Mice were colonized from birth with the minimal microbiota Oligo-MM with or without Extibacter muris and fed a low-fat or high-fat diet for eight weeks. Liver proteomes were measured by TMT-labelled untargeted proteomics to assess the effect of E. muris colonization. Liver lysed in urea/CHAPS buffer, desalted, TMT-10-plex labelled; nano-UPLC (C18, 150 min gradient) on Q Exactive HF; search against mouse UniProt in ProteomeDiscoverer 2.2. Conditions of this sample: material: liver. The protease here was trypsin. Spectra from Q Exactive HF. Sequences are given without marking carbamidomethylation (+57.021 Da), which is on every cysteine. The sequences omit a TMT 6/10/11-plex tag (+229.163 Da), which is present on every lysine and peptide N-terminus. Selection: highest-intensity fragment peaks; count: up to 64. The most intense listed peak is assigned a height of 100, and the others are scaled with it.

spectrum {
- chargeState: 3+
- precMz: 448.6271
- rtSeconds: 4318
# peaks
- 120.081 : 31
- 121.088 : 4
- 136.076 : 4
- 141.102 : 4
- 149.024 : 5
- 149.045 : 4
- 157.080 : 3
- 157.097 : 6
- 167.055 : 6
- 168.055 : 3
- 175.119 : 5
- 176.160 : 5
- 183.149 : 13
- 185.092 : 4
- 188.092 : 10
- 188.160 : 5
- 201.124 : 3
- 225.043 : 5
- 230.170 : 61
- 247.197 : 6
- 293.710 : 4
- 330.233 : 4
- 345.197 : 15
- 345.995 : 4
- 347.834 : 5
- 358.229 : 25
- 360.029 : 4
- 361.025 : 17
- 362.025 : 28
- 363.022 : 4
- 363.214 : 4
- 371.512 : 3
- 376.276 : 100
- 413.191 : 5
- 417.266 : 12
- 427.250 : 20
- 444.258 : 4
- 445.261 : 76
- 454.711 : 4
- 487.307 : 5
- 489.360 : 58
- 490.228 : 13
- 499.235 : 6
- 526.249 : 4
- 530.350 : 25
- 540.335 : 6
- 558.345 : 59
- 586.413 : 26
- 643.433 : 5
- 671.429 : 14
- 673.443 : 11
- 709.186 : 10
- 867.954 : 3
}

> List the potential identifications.
QSLLSPLK
Chance of being right: 0.99

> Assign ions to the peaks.
157.097: internal SP-CO, 185.092: internal SP, 201.124: internal SL, 230.170: cleaved tag, 293.710: y3++, 330.233: a1, 358.229: b1, 376.276: y1, 417.266: a2, 427.250: b2-H2O, 445.261: b2, 489.360: y2, 530.350: a3, 540.335: b3-H2O, 558.345: b3, 586.413: y3, 643.433: a4, 671.429: b4, 673.443: y4

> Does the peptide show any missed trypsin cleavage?
None were missed.

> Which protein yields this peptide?
Keratin, type II cytoskeletal 8 (Krt8, P11679), residues 76 to 83.

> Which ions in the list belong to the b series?
b1, b2, b3 and b4.